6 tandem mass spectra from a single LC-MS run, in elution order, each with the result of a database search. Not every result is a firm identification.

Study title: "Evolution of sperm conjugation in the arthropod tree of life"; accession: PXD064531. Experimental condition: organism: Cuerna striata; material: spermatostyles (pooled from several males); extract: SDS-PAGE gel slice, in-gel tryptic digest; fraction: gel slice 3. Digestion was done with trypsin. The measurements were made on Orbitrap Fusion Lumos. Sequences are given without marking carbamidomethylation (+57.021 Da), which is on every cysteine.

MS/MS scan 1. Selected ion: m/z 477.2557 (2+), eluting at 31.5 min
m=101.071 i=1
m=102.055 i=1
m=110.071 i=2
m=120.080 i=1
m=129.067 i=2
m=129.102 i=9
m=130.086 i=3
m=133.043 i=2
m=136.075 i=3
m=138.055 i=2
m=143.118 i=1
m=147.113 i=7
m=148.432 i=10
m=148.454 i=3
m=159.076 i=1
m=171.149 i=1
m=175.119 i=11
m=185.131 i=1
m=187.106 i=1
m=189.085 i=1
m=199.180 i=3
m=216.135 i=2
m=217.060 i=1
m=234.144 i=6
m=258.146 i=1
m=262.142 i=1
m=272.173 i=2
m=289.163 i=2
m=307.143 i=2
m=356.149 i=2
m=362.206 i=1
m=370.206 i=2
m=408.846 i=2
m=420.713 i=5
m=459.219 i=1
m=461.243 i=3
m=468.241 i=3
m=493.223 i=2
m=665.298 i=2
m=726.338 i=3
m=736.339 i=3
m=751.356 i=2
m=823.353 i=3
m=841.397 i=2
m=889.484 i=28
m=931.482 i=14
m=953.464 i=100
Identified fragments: none made
Ranked matches: none found
Observed mass: 952.497 Da

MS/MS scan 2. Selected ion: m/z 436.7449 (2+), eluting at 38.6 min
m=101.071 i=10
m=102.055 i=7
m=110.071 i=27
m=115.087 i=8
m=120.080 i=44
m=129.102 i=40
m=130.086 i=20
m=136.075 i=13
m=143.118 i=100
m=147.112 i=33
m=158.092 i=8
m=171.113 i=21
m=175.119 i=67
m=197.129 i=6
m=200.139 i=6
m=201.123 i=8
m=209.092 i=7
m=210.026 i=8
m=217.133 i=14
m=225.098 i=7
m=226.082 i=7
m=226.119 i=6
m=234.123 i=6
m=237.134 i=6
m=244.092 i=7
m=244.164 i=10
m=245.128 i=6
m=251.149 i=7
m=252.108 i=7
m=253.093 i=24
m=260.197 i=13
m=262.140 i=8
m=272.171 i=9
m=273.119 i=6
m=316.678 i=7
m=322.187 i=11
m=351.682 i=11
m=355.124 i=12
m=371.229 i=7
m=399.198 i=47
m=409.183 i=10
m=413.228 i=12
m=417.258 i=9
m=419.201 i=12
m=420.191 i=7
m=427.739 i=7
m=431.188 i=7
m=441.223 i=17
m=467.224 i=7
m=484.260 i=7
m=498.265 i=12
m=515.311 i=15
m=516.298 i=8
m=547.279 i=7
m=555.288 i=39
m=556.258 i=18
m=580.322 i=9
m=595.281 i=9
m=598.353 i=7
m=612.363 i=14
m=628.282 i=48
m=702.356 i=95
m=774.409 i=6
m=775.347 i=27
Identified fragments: none made
Ranked matches: unknown
Observed mass: 871.475 Da

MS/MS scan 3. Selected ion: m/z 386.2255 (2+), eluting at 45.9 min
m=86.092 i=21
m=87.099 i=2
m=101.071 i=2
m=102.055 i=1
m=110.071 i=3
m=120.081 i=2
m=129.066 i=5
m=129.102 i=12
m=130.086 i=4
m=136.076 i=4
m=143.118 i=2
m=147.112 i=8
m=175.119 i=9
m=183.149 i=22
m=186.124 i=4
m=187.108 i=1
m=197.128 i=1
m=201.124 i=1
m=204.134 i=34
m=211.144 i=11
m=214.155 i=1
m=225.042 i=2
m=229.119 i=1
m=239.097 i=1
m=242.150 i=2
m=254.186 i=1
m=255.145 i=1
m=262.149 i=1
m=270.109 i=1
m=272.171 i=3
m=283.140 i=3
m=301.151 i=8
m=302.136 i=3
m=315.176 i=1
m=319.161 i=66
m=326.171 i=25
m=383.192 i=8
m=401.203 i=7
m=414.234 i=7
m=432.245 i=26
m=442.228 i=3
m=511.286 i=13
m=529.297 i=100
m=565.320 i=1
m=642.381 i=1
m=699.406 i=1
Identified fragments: none made
Ranked matches: no confident match
Observed mass: 770.436 Da

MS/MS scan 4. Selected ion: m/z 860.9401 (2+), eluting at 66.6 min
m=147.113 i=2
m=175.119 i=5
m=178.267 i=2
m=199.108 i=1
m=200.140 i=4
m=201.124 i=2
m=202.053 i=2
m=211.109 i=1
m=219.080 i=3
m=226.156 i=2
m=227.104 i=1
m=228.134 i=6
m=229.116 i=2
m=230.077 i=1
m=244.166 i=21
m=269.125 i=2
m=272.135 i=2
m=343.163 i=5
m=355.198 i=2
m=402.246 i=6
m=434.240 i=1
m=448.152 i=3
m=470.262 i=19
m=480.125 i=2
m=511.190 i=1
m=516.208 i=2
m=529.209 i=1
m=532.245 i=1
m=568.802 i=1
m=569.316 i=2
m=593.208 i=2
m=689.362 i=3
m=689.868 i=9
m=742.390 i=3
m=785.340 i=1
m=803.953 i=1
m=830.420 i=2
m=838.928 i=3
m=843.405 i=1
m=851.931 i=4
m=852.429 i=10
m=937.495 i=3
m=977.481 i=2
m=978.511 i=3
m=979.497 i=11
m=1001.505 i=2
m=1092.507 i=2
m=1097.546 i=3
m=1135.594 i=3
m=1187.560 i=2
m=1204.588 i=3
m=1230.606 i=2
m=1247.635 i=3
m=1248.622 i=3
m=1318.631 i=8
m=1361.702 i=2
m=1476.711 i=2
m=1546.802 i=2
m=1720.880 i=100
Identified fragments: none made
Ranked matches: unknown
Observed mass: 1719.866 Da

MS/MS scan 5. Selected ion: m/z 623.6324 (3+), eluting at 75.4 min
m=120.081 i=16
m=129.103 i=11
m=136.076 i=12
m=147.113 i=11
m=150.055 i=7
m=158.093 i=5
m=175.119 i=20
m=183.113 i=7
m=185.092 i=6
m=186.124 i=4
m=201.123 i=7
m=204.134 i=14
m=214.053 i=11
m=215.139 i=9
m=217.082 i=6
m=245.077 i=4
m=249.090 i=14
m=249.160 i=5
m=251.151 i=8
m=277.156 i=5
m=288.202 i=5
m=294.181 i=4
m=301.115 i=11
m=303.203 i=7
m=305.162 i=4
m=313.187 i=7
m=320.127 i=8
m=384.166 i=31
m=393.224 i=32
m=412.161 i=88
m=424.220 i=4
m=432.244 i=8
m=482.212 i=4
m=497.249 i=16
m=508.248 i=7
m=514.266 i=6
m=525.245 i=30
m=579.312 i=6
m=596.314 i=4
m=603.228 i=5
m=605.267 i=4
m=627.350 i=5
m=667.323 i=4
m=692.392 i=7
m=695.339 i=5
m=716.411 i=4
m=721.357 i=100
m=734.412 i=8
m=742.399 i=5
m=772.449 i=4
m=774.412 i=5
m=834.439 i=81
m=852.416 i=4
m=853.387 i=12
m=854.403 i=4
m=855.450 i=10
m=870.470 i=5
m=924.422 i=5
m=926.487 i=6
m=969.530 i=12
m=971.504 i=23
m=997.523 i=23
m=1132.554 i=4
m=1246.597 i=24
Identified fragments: none made
Ranked matches: none found
Observed mass: 1867.875 Da

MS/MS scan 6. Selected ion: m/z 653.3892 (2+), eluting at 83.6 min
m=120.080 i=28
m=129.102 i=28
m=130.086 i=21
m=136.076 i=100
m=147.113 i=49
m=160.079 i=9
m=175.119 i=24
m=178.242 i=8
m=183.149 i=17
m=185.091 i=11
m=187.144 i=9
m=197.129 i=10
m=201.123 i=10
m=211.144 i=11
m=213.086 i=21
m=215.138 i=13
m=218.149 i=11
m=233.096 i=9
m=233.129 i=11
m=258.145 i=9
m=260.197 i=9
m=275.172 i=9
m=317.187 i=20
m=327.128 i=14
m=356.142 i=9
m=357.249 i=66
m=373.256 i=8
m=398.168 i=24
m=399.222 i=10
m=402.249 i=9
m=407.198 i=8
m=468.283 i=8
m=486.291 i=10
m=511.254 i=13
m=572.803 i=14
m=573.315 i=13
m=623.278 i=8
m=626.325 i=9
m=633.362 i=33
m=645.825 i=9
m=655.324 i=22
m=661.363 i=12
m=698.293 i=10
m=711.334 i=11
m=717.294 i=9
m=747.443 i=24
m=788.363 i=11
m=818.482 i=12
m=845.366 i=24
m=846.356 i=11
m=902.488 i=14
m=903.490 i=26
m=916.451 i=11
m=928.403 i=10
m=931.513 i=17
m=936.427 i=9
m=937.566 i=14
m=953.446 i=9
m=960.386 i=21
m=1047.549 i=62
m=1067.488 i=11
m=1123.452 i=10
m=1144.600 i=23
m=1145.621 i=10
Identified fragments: none made
Ranked matches: unidentified
Observed mass: 1304.764 Da